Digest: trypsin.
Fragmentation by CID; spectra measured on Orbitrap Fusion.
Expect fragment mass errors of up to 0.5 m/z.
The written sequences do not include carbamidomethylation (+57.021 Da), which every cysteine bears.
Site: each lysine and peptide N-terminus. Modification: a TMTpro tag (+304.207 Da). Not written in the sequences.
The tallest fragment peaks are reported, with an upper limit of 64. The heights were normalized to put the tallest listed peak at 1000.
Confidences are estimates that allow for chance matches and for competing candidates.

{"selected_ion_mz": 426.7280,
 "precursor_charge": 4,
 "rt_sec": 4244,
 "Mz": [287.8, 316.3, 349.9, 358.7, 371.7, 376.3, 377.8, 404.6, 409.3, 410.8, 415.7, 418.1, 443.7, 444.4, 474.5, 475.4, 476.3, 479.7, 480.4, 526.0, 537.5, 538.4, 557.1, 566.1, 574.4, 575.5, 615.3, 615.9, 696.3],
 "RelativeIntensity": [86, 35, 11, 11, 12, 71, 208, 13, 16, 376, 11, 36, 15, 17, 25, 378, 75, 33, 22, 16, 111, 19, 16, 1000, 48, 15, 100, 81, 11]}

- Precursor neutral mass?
  It is 1702.883 Da, since (m/z − 1.00728) × 4 gives that value.

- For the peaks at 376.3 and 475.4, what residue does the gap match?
  The peaks are 99.1 apart, matching valine (V) with residue mass 99.1.

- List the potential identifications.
  AVVGDAQYHHFR
Confidence: confident, 98%
Could also be: none found

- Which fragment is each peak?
  566.1	y9^2
475.4	b2
410.8	y10^3
377.8	y9^3
537.5	y8^2
615.3	y10^2
287.8	b3^2
476.3	b2 M+1
376.3	b1
574.4	b3
479.7	y7^2
575.5	b3 M+1

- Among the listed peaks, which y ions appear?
  y7, y8, y9 and y10.